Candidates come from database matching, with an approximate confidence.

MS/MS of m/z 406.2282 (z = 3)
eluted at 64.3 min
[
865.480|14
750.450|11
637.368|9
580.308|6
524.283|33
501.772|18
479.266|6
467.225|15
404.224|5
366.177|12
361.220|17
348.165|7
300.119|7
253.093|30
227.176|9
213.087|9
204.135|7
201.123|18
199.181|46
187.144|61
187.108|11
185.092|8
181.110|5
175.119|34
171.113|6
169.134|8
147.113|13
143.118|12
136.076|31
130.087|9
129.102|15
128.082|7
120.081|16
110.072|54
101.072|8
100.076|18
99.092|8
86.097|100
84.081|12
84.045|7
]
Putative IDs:
- TIHDLLYK(+58.01)R (0.75)
Neutral mass: 1215.663 Da
Peak labels:
| m/z | ion |
|---|---|
| 86.097 | imm. L/I |
| 187.144 | a2 |
| 110.072 | imm. H |
| 199.181 | int(LL-CO) |
| 175.119 | y1 |
| 524.283 | y3 |
| 136.076 | imm. Y |
| 253.093 | int(HD) |
| 501.772 | y7++ |
| 361.220 | y2 |
| 467.225 | b4 |
| 865.480 | y6 |
| 366.177 | int(IHD) |
| 750.450 | y5 |
| 637.368 | y4 |
| 227.176 | int(LL) |
| 580.308 | b5 |

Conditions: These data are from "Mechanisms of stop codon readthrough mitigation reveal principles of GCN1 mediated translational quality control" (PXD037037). Species in the dataset: Caenorhabditis elegans and Homo sapiens. The sample was digested using trypsin. Run on Q Exactive HF, fragmented with HCD.